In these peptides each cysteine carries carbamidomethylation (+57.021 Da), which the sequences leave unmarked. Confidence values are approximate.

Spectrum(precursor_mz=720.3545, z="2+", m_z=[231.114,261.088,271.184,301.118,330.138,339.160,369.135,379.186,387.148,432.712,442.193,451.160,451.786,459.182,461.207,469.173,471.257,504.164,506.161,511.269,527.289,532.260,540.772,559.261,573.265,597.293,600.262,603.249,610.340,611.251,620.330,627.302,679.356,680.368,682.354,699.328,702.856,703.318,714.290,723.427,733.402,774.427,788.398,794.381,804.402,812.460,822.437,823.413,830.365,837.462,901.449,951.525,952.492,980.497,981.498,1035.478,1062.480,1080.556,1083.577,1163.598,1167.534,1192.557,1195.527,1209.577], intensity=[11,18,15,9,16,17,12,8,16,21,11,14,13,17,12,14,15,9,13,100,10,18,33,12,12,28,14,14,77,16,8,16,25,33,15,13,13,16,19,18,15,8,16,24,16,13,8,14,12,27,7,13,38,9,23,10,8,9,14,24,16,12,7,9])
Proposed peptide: VMEENNIVHQAR
Probability correct: 99%
Monoisotopic mass: 1438.6987 Da | Explained intensity: 31% | Backbone bonds with an ion: 7 of 11 | Precursor neutral mass: 1438.694 Da | Stretches of unproven order: V1-M2, H9-R12
Fragment assignments: 231.114 [b2+], 511.269 [y4+], 532.260 [y9-NH3++], 540.772 [y9++], 603.249 [b5+], 610.340 [y5+], 723.427 [y6+], 830.365 [b7+], 837.462 [y7+], 951.525 [y8+], 1080.556 [y9+], 1192.557 [y10-NH3+], 1209.577 [y10+]

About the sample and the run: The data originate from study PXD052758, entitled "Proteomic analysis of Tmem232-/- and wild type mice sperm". Sample from Mus musculus. Proteins were subjected to digestion with trypsin. The instrument was timsTOF Pro. Note that fragments of known charge are reported as if singly charged.